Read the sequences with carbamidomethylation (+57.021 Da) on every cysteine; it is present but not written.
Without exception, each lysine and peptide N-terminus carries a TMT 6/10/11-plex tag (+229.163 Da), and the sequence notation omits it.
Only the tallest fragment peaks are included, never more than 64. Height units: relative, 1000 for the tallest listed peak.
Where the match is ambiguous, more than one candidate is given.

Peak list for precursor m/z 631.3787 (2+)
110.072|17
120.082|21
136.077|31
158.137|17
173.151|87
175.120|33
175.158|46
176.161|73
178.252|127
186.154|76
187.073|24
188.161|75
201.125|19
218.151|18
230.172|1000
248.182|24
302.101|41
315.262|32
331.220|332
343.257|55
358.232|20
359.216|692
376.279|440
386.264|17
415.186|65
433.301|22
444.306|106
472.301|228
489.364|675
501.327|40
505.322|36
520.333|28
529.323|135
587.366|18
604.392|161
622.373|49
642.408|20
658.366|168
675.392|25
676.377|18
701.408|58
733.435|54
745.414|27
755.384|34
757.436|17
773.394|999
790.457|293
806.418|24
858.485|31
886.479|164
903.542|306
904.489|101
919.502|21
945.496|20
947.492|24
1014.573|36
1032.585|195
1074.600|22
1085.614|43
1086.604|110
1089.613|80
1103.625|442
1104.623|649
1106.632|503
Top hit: ELGEDIK
Probability correct: 99%
Modifications: only the fixed ones
Elemental formula: C50[13C]8H98N10[15N]2O18
Mass error: +7.7 ppm
Bond coverage: 6 of 6
Species: Desulfitobacterium hafniense
Measured neutral mass: 1260.743 Da
Order not shown by the fragments: none
Fragment annotation: 187.073 -> GE internal; 230.172 -> cleaved tag; 302.101 -> GED internal; 331.220 -> a1; 359.216 -> b1; 376.279 -> y1; 415.186 -> LGED internal; 444.306 -> a2; 472.301 -> b2; 489.364 -> y2; 501.327 -> a3; 529.323 -> b3; 587.366 -> y3-17; 604.392 -> y3; 622.373 -> p-18^2+; 658.366 -> b4; 733.435 -> y4; 755.384 -> b5-18; 773.394 -> b5; 790.457 -> y5; 858.485 -> a6; 886.479 -> b6; 903.542 -> y6

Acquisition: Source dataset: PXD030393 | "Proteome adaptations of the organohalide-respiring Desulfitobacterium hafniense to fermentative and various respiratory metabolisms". In terms of species, the sample is from Desulfitobacterium hafniense DCB-2. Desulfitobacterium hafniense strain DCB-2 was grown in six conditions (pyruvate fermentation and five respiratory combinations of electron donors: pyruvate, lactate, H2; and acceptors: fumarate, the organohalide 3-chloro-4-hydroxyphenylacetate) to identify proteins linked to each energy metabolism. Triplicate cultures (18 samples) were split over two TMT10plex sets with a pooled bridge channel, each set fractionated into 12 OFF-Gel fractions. Experimental condition: strain: DCB-2; material: cells; extract: OFF-Gel peptide fraction; fraction: 01. enzyme=trypsin. Which instrument and fragmentation? Orbitrap Fusion Lumos and HCD.